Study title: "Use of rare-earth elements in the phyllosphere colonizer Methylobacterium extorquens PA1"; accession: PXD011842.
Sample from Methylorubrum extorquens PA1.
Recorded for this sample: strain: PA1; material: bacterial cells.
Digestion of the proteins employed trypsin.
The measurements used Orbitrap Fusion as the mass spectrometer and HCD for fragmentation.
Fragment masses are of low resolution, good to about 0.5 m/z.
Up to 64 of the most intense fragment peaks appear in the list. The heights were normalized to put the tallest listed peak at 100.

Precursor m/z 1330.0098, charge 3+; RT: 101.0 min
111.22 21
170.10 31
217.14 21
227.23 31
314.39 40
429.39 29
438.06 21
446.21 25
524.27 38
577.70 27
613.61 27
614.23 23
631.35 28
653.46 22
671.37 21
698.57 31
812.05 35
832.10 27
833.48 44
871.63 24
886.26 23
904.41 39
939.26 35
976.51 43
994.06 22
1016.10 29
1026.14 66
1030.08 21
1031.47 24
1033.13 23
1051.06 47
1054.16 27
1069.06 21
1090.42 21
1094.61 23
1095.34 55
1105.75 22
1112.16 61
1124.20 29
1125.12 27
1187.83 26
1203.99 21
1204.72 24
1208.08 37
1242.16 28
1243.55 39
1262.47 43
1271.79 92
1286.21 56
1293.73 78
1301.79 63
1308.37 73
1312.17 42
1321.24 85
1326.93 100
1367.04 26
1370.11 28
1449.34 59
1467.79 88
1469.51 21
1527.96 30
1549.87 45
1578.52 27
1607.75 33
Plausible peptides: no confident match
Precursor neutral mass: 3987.008 Da